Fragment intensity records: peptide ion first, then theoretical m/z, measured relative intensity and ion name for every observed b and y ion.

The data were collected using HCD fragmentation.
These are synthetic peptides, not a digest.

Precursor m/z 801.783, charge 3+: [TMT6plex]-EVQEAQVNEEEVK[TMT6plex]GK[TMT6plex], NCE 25
359.213(58%) <b_1>,
395.781(25%) <y_3++>,
433.297(50%) <y_2>,
445.315(58%) <y_4++>,
458.281(58%) <b_2>,
509.837(50%) <y_5++>,
574.358(83%) <y_6++>,
586.340(25%) <b_3>,
638.879(42%) <y_7++>,
695.901(67%) <y_8++>,
715.382(50%) <b_4>,
786.419(67%) <b_5>,
790.555(42%) <y_3>,
809.464(33%) <y_10++>,
844.983(92%) <y_11++>,
889.624(17%) <y_4>,
909.504(33%) <y_12++>,
914.478(50%) <b_6>,
973.533(75%) <y_13++>,
986.025(58%) <b_13++>,
1013.547(50%) <b_7>,
1014.536(25%) <b_14++>,
1018.666(25%) <y_5>,
1023.068(100%) <y_14++>,
1127.589(25%) <b_8>,
1385.675(25%) <b_10>

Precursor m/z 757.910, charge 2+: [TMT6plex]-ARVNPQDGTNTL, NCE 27
233.150(3%) <y_2>,
347.193(2%) <y_3>,
457.308(2%) <b_2>,
505.262(5%) <y_5>,
505.783(100%) <b_7++>,
584.817(5%) <b_9++>,
641.839(20%) <b_10++>,
670.420(8%) <b_4>,
692.363(40%) <b_11++>,
845.400(7%) <y_8>,
895.531(2%) <b_6>,
959.443(2%) <y_9>,
1010.558(8%) <b_7>,
1168.627(2%) <b_9>,
1214.612(2%) <y_11>

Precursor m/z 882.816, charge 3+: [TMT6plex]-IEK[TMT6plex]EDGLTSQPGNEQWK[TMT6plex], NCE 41
343.254(22%) <b_1>,
376.276(91%) <y_1>,
415.281(4%) <b_3++>,
472.297(19%) <b_2>,
479.802(11%) <b_4++>,
537.316(100%) <b_5++>,
544.290(5%) <y_7++>,
562.355(72%) <y_2>,
565.827(37%) <b_6++>,
622.369(27%) <b_7++>,
672.892(16%) <b_8++>,
690.414(24%) <y_3>,
716.408(10%) <b_9++>,
780.438(10%) <b_10++>,
819.456(12%) <y_4>,
829.555(5%) <b_3>,
933.499(6%) <y_5>,
958.597(6%) <b_4>,
990.521(12%) <y_6>,
1073.624(14%) <b_5>,
1087.573(33%) <y_7>,
1130.646(7%) <b_6>,
1243.730(4%) <b_7>,
1344.777(2%) <b_8>,
1431.810(2%) <b_9>

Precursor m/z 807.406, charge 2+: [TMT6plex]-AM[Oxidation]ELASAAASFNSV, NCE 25
205.118(13%) <y_2>,
319.161(22%) <y_3>,
466.230(6%) <y_4>,
553.262(18%) <y_5>,
690.369(15%) <b_4>,
695.336(13%) <y_7>,
761.406(33%) <b_5>,
848.439(20%) <b_6>,
919.476(46%) <b_7>,
990.513(52%) <b_8>,
1061.550(100%) <b_9>,
1148.582(42%) <b_10>,
1295.650(18%) <b_11>

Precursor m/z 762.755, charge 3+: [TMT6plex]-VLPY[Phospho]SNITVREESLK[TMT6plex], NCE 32
329.239(80%) <b_1>,
376.276(35%) <y_1>,
442.323(85%) <b_2>,
489.360(8%) <y_2>,
495.793(14%) <y_6++>,
545.327(15%) <y_7++>,
576.392(16%) <y_3>,
595.851(22%) <y_8++>,
652.393(7%) <y_9++>,
705.434(12%) <y_4>,
726.894(9%) <b_10++>,
752.930(4%) <y_11++>,
782.405(4%) <b_4>,
791.416(5%) <b_11++>,
834.477(14%) <y_5>,
855.937(10%) <b_12++>,
899.453(3%) <b_13++>,
922.971(100%) <y_13++>,
955.995(2%) <b_14++>,
979.513(76%) <y_14++>,
983.480(10%) <b_6>,
1096.564(6%) <b_7>

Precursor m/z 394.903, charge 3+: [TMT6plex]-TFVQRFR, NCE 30
175.119(33%) <y_1>,
239.648(2%) <y_3++>,
303.677(2%) <y_4++>,
322.187(21%) <y_2>,
331.218(31%) <b_1>,
353.211(5%) <y_5++>,
426.746(14%) <y_6++>,
431.261(21%) <b_5++>,
478.286(100%) <b_2>,
577.355(26%) <b_3>,
606.347(4%) <y_4>,
705.413(6%) <b_4>,
852.484(2%) <y_6>

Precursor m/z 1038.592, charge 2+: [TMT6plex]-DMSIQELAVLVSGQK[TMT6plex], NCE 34
345.197(30%) <b_1>,
376.276(100%) <y_1>,
476.238(39%) <b_2>,
561.356(46%) <y_3>,
563.270(46%) <b_3>,
648.388(97%) <y_4>,
676.354(53%) <b_4>,
747.456(54%) <y_5>,
804.412(41%) <b_5>,
860.540(85%) <y_6>,
933.455(58%) <b_6>,
959.609(50%) <y_7>,
1030.646(67%) <y_8>,
1046.539(65%) <b_7>,
1117.576(82%) <b_8>,
1143.730(30%) <y_9>,
1216.645(79%) <b_9>,
1272.772(35%) <y_10>,
1329.729(23%) <b_10>,
1400.831(35%) <y_11>,
1428.797(23%) <b_11>

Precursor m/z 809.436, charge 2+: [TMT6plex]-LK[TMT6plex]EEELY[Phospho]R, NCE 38
175.119(100%) <y_1>,
343.254(28%) <b_1>,
418.149(18%) <y_2>,
479.802(24%) <b_4++>,
531.233(65%) <y_3>,
544.324(47%) <b_5++>,
600.866(40%) <b_6++>,
638.313(20%) <y_7++>,
660.275(25%) <y_4>,
700.512(30%) <b_2>,
722.380(37%) <b_7++>,
789.318(31%) <y_5>,
829.555(34%) <b_3>,
918.360(17%) <y_6>,
958.597(32%) <b_4>,
1087.640(48%) <b_5>,
1200.724(28%) <b_6>,
1275.618(20%) <y_7>,
1443.754(40%) <b_7>

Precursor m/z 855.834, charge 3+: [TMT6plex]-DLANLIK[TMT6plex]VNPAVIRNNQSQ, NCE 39
147.076(10%) <y_1>,
234.108(9%) <y_2>,
345.197(100%) <b_1>,
362.167(1%) <y_3>,
458.281(33%) <b_2>,
529.318(29%) <b_3>,
613.897(48%) <b_7++>,
643.361(53%) <b_4>,
663.431(15%) <b_8++>,
720.453(32%) <b_9++>,
746.354(4%) <y_6>,
756.445(31%) <b_5>,
768.979(4%) <b_10++>,
804.498(11%) <b_11++>,
848.986(4%) <y_13++>,
854.032(6%) <b_12++>,
859.438(5%) <y_7>,
869.529(14%) <b_6>,
905.528(2%) <y_14++>,
910.574(2%) <b_13++>,
958.506(4%) <y_8>,
962.070(2%) <y_15++>,
1019.092(1%) <y_16++>,
1029.544(3%) <y_9>,
1054.610(2%) <y_17++>,
1111.153(3%) <y_18++>,
1126.596(28%) <y_10>,
1226.787(1%) <b_7>,
1240.639(15%) <y_11>,
1339.708(8%) <y_12>

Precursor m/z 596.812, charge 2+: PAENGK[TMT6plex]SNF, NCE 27
169.097(46%) <b_2>,
298.140(39%) <b_3>,
412.183(28%) <b_4>,
413.735(58%) <b_6++>,
448.245(15%) <y_6++>,
457.251(21%) <b_7++>,
512.767(22%) <y_7++>,
514.272(44%) <b_8++>,
548.285(15%) <y_8++>,
781.441(62%) <y_5>,
895.484(100%) <y_6>,
1024.526(91%) <y_7>,
1095.563(48%) <y_8>